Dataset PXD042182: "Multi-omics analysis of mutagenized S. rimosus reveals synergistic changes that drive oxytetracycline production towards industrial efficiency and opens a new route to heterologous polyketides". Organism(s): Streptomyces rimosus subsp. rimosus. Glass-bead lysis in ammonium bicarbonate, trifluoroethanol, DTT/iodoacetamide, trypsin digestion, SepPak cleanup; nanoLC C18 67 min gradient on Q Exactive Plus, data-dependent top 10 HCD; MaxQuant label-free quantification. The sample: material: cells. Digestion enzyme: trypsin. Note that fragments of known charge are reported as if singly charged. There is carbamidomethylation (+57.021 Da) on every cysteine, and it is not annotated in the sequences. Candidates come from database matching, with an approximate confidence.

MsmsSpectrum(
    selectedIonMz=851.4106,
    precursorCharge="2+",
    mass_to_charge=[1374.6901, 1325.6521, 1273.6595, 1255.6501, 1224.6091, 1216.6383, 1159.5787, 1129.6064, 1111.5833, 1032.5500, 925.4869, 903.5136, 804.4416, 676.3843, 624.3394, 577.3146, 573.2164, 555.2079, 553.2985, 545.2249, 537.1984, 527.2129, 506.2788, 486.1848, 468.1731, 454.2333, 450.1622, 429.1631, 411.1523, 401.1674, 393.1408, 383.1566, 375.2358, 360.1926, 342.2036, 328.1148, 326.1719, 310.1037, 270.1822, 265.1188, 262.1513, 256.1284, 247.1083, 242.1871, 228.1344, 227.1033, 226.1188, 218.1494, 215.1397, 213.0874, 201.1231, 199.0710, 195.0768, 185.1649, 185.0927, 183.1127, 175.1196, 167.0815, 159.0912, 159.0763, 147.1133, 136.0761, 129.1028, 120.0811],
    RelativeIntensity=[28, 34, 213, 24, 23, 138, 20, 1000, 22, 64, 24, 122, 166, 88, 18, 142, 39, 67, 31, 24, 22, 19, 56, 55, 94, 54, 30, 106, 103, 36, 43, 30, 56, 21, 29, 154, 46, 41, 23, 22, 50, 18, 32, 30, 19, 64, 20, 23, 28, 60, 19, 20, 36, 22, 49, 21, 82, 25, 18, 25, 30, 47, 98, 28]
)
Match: [Delta:H(2)C(2)]-EGDTGSPEVQVAMLSR (80%)
Neutral mass: 1700.807 Da
Marked peaks: {"1129.6064": "y10", "1273.6595": "y12", "804.4416": "y7", "328.1148": "b3", "577.3146": "y5", "1216.6383": "y11", "903.5136": "y8", "429.1631": "b4", "411.1523": "b4-H2O", "468.1731": "b5-H2O", "676.3843": "y6", "175.1196": "y1", "555.2079": "b6-H2O", "227.1033": "internal-PE", "1032.5500": "y9", "213.0874": "b2", "506.2788": "y4", "375.2358": "y3", "486.1848": "b5", "454.2333": "internal-PEVQ", "262.1513": "y2", "185.0927": "a2", "326.1719": "internal-PEV", "310.1037": "b3-H2O", "573.2164": "b6", "195.0768": "b2-H2O", "401.1674": "a4", "553.2985": "internal-PEVQV", "159.0763": "internal-TG", "1255.6501": "y12-H2O", "545.2249": "a6", "183.1127": "internal-LS-H2O", "228.1344": "internal-VQ", "201.1231": "internal-LS", "624.3394": "internal-PEVQVA"}